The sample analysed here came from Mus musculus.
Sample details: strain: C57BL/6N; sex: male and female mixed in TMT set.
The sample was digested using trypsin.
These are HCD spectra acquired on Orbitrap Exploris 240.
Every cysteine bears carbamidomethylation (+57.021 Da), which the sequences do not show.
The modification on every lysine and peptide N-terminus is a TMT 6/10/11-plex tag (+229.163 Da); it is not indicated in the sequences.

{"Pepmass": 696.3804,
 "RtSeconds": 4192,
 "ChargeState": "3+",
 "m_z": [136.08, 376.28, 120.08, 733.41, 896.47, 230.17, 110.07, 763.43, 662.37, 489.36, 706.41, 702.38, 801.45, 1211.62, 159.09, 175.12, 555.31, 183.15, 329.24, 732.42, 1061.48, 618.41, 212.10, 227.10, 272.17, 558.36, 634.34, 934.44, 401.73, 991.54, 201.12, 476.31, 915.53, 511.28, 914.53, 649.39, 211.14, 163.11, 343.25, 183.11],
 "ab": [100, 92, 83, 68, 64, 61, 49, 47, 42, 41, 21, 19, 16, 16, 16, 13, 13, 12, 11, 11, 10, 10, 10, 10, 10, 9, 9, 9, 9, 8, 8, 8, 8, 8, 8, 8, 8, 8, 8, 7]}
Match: VFAN(+0.98)AYLSDLGGCIK, probability 98%
Modifications: deamidation on N4; Molecular formula: C89[13C]8H153N19[15N]2O27S; Calculated monoisotopic mass: 2086.1175 Da; Mass error: +0.9 ppm; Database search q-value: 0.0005; Protein's organism: Mus musculus; Order not shown by the fragments: A3-N4, L7-S8
Explained peaks:
mz,ion
120.08,imm. F
136.08,imm. Y
183.11,int(LS-18)
201.12,int(LS)
230.17,tag ion
329.24,b1
376.28,y1
476.31,b2
489.36,y2
649.39,y3
662.37,b4
706.41,y4
733.41,b5
763.43,y5
896.47,b6
991.54,y7
1211.62,b9